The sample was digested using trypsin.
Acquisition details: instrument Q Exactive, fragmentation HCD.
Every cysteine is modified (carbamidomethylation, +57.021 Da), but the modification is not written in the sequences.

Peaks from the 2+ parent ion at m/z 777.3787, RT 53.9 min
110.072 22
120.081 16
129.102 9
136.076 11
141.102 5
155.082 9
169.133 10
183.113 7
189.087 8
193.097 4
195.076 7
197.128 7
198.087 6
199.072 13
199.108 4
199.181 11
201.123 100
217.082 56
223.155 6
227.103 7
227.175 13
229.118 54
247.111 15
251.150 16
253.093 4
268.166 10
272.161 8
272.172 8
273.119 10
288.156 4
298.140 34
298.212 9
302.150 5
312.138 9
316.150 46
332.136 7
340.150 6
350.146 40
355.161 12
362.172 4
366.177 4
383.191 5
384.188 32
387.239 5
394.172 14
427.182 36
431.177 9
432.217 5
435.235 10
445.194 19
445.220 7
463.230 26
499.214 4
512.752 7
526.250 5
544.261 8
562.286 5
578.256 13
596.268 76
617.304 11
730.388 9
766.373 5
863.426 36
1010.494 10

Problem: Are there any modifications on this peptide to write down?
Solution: No.

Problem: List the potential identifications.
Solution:
- DISEVFPGIPDHLD - almost certain

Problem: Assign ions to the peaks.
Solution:
mz,ion
110.072,imm. H
120.081,imm. F
155.082,internal-PG
189.087,internal-SE-28
199.072,internal-SE-18
201.123,a2
217.082,internal-SE
223.155,internal-HL-28
229.118,b2
251.150,internal-HL
253.093,internal-DH
268.166,internal-PGI
288.156,a3
298.140,b3-18
302.150,internal-FPG
316.150,b3
350.146,internal-PDH
366.177,y3-18
383.191,internal-GIPD
384.188,y3
427.182,b4-18
432.217,y8(2+)
445.194,b4
463.230,internal-IPDH
499.214,y4
526.250,b5-18
544.261,b5
578.256,y5-18
596.268,y5
617.304,internal-PGIPDH
766.373,y7
863.426,y8
1010.494,y9